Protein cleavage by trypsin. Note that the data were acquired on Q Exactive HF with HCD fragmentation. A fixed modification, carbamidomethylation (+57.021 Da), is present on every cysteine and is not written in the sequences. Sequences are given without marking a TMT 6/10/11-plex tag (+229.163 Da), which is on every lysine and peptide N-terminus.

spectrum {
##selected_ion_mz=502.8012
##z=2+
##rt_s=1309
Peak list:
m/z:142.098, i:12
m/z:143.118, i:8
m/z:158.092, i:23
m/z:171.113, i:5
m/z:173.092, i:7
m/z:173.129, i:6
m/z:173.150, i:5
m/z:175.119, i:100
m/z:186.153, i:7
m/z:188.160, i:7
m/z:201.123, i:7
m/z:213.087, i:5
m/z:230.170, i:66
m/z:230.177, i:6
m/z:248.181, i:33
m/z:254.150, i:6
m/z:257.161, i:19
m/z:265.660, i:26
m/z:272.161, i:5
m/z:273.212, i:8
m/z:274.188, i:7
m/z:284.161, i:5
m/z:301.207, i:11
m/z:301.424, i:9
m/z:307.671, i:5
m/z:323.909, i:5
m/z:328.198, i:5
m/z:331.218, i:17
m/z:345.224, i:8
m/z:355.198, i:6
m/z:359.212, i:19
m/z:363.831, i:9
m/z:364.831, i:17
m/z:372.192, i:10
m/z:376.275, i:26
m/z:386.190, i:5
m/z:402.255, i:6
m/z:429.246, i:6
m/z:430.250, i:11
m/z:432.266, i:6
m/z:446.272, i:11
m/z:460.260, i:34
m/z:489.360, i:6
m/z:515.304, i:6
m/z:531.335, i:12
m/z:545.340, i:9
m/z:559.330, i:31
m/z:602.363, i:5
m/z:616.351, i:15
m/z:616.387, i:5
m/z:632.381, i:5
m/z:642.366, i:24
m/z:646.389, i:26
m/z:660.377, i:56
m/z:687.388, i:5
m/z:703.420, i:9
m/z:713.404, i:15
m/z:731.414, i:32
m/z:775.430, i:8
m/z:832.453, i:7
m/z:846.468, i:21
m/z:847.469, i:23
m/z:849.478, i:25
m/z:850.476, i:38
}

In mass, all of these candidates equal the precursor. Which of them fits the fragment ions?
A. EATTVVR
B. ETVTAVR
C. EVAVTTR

Pick B, ETVTAVR.

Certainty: very high, 99%
Fragment matches: {"AV-28 internal": 143.118, "y1-17": 158.092, "AV internal": 171.113, "TA internal": 173.092, "TV-28 internal": 173.129, "y1": 175.119, "TV internal": 201.123, "intact tag": 230.170, "VTA-18 internal": 254.150, "y2-17": 257.161, "VTA internal": 272.161, "y2": 274.188, "y3-17": 328.198, "a1": 331.218, "y3": 345.224, "b1": 359.212, "y4-17": 429.246, "a2": 432.266, "y4": 446.272, "b2": 460.260, "a3": 531.335, "y5": 545.340, "b3": 559.330, "a4": 632.381, "b4-18": 642.366, "y6": 646.389, "b4": 660.377, "a5": 703.420, "b5-18": 713.404, "b5": 731.414}